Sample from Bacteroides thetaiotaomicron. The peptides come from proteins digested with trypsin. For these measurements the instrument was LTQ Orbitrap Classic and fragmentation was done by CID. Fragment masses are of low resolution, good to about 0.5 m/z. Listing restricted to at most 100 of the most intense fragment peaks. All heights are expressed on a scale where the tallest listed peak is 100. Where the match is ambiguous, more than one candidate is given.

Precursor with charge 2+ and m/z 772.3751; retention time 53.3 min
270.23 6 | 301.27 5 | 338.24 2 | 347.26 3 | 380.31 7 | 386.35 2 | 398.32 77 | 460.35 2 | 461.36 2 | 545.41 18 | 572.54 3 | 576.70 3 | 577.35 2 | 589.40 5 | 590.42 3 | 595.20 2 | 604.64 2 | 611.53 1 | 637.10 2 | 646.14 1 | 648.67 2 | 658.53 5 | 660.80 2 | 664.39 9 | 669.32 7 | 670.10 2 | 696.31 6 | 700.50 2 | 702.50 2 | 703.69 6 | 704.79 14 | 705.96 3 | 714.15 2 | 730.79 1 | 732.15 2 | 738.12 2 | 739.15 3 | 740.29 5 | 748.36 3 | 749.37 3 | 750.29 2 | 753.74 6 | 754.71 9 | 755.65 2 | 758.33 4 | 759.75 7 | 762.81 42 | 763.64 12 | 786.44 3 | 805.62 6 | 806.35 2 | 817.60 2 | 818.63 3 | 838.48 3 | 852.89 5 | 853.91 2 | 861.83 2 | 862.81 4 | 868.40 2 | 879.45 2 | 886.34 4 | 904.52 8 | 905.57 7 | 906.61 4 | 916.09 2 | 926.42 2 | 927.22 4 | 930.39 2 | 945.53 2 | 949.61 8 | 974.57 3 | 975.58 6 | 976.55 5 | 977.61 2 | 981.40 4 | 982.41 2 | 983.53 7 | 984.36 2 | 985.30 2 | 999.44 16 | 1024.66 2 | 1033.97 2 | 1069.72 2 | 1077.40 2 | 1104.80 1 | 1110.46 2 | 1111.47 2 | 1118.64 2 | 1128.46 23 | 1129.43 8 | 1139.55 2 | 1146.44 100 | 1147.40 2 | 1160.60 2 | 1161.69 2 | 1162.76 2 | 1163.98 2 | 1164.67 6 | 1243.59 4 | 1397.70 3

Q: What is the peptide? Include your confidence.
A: SEYSQYQIFPPGK
Certainty: confident
Other contenders: -

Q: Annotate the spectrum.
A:
  1146.44 b9
  398.32 y4
  1128.46 b9-H2O
  545.41 y5
  999.44 b8
  664.39 y11++
  1129.43 b9-H2O M+1
  949.61 y8
  1164.67 y10
  658.53 y6
  740.29 b6-H2O
  301.27 y3
  1243.59 b10
  758.33 b6
  886.34 b7
  1397.70 b12
  786.44 y7
  1147.40 b9 M+1

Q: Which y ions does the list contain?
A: y3, y4, y5, y6, y7, y8, y10 and y11.

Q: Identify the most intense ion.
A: m/z 1146.44 is identified as b9, representing the first 9 residues (SEYSQYQIF), charge 1+.

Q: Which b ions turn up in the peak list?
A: b6, b7, b8, b9, b10 and b12.

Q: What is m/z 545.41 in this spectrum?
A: m/z 545.41 is assigned as y5, that is, the last 5 residues (FPPGK), charge 1+.